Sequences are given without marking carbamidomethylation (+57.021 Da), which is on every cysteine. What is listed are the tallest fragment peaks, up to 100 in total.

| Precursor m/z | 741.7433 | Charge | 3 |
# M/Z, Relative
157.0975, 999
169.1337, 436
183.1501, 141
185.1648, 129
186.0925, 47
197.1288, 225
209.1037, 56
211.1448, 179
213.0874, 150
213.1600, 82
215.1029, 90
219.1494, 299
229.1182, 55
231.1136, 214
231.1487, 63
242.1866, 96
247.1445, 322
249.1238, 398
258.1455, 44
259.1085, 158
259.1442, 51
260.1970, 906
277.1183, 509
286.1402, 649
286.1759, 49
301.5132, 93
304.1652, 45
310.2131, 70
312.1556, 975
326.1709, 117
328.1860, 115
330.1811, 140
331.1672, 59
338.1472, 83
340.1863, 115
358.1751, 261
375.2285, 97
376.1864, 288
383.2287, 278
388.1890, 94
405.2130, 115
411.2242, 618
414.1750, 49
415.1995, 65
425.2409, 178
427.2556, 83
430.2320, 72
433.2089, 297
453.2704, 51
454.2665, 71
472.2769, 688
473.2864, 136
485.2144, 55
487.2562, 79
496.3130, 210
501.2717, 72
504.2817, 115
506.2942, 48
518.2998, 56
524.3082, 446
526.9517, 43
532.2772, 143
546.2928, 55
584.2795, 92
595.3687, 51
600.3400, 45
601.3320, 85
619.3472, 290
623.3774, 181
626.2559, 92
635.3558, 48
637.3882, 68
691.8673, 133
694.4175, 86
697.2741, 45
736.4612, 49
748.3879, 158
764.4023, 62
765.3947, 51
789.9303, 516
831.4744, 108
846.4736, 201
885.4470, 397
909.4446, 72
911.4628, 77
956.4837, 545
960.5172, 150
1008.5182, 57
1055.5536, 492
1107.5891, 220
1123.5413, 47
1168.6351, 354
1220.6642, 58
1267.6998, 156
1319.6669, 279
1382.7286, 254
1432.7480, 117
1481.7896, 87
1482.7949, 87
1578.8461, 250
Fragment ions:
- 260.1970: y2+ +LK
- 375.2285: y3+ +D
- 472.2769: y4+ +P
- 619.3472: y5+ +F
- 748.3879: y6+ +E
- 885.4470: y7+ +H
- 956.4837: y8+ +A
- 1055.5536: y9+ +V
- 1168.6351: y10+ +L
- 1267.6998: y11+ +V
- 1382.7286: y12+ +D
- 691.8673: y12++
- 1481.7896: y13+ +V
- 1578.8461: y14+ +P
- 789.9303: y14++
- 846.4736: y15++ +L
- 157.0975: b2+ +GV
- 286.1402: b3+ +E
- 433.2089: b4+ +F
- 532.2772: b5+ +V
- 242.1866: y2-H2O+
- 454.2665: y4-H2O+
- 601.3320: y5-H2O+
- 415.1995: b4-H2O+
- 258.1455: a3+
- 405.2130: a4+
- 504.2817: a5+
- 169.1337: int. PV-CO
- 183.1501: int. LP-CO
- 185.1648: int. VL-CO
- 197.1288: int. PV
- 209.1037: int. AH
- 211.1448: int. LP
- 213.0874: int. PD
- 213.1600: int. VL
- 215.1029: int. VD
- 219.1494: int. FV-CO
- 229.1182: int. VE
- 247.1445: int. FV
- 249.1238: int. EF-CO
- 259.1085: int. EF-H2O
- 277.1183: int. EF
- 310.2131: int. VLP
- 312.1556: int. PVD
- 326.1709: int. PDL
- 328.1860: int. DVL
- 338.1472: int. AHE
- 358.1751: int. VEF-H2O
- 376.1864: int. VEF
- 411.2242: int. PVDV
- 414.1750: int. HEF
- 425.2409: int. LPVD
- 427.2556: int. VDVL
- 485.2144: int. AHEF
- 524.3082: int. PVDVL
- 623.3774: int. PVDVLV
- 1482.7949: y13+ isotope
Peptide: GVEFVLPVDVLVAHEFPDLK
Probability: 0.99
Modifications: none | Elemental formula: C106H163N23O29 | Intensity explained: 79% | Bond coverage: 17 of 19 | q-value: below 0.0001 | Residues the ladder does not order: G1-V2, L19-K20

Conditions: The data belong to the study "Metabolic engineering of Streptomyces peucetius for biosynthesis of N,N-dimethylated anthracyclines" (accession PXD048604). Sample source (organism): Streptomyces peucetius subsp. caesius. The enzyme used for digestion was trypsin. Instrument used: Q Exactive HF. Fragmentation used: HCD.